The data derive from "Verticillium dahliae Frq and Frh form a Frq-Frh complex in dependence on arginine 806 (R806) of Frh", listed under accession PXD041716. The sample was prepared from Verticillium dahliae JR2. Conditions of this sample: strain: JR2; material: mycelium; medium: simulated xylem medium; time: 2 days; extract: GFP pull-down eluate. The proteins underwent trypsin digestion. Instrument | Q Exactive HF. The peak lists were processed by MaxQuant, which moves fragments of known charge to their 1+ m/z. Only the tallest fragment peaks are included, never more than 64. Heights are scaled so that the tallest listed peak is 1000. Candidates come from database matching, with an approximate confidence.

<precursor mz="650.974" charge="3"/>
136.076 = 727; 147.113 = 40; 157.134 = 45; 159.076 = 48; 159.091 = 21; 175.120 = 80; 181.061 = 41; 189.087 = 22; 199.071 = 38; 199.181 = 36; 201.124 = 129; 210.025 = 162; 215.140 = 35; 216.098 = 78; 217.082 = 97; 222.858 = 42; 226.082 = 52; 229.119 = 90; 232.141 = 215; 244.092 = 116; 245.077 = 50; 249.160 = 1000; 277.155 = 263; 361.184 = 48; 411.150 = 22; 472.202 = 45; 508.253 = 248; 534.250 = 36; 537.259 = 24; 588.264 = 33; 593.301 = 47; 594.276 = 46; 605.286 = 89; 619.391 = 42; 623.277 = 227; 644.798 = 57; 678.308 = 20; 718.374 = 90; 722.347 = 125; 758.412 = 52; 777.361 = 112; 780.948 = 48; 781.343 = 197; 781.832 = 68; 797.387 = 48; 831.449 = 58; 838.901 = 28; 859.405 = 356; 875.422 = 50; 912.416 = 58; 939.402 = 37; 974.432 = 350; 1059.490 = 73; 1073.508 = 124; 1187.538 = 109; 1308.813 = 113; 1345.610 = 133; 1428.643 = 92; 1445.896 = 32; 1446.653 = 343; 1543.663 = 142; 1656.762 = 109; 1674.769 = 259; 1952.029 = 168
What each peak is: 175.12 [y(1)+ +R]; 232.14 [y(2)+ +G]; 361.18 [y(3)+ +E]; 508.25 [y(4)+ +F]; 623.28 [y(5)+ +D]; 722.35 [y(6)+ +V]; 859.41 [y(7)+ +H]; 974.43 [y(8)+ +D]; 1073.51 [y(9)+ +V]; 537.26 [y(9)++]; 1187.54 [y(10)+ +N]; 594.28 [y(10)++]; 644.80 [y(11)++ +T]; 1345.61 [y(12)+ +G]; 1446.65 [y(13)+ +T]; 781.34 [y(14)++ +D]; 1674.77 [y(15)+ +I]; 277.16 [b(2)+ +YI]; 1428.64 [y(13)-H2O+]; 1543.66 [y(14)-H2O+]; 1656.76 [y(15)-H2O+]; 249.16 [a(2)+]; 159.08 [internal-TG]; 189.09 [internal-DT-CO]; 199.07 [internal-DT-H2O]; 201.12 [internal-ID-CO]; 216.10 [internal-TN]; 217.08 [internal-DT]; 229.12 [internal-ID]; 136.08 [immonium Y]
Shortlist:
1. YIIDTGTNVDHVDFEGR 90%
PTMs: none
Molecular formula: C85H127N23O30
Theoretical neutral mass: 1949.9119 Da
Share of listed intensity explained: 74%
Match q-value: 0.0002